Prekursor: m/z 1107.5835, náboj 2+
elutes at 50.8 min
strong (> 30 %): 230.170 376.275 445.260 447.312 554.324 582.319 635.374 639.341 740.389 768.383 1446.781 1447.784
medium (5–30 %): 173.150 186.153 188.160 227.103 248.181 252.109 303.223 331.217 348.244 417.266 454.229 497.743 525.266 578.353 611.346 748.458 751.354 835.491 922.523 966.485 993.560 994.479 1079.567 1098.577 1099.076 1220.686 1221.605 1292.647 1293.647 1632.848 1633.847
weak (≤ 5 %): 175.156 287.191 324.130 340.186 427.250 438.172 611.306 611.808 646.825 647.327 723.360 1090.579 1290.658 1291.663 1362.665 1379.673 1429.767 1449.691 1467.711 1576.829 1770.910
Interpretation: (+229.16)-TNHGEPELNASSIGMAK(+229.16) (firm)
Calculated mass: 2213.1516 Da
Intensity explained: 92%
Cleavages seen: 14 of 16
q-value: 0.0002
Neutral mass: 2213.152 Da
Residues whose order the peaks leave open: P6-E7, L8-N9
Fragment assignments:
  768.383 b5+
  230.170 tag ion
  635.374 y4+
  376.275 y1+
  740.389 a5+
  445.260 b2+
  554.324 a3+
  582.319 b3+
  447.312 y2+
  1447.784 y12+ isotope
  639.341 b4+
  1446.781 y12+
  922.523 y7+
  835.491 y6+
  331.217 b1+
  994.479 b7+
  1099.076 precursor-NH3++
  578.353 y3+
  748.458 y5+
  993.560 y8+
  1633.847 y14+ isotope
  1221.605 b9+
  1220.686 y10+
  417.266 a2+
  303.223 a1+
  966.485 a7+
  1293.647 b10+ isotope
  751.354 b5-NH3+
  227.103 int. EP
  1292.647 b10+
  1632.848 y14+
  525.266 int. PELNA
  611.346 a4+
  1098.577 precursor-H2O++
  454.229 int. PELN
  252.109 int. NH
  324.130 int. HGE
  340.186 int. PEL
  438.172 int. NHGE
  1449.691 b12-NH3+
  1090.579 y9-NH3+
  611.808 b9++ isotope
  427.250 b2-H2O+
  611.306 b9++
  1379.673 b11+
  647.327 b10++ isotope
  1429.767 y12-NH3+
  646.825 b10++

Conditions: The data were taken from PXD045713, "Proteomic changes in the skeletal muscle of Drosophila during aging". The analysed material came from Drosophila melanogaster. Sample details: run type: fraction series; strain: w1118; material: thorax (skeletal muscle), male; mixed conditions: age 1 week and 8 weeks; fraction: 13. The proteins were cleaved with trypsin. The spectra come from Orbitrap Fusion, and fragmentation was by HCD.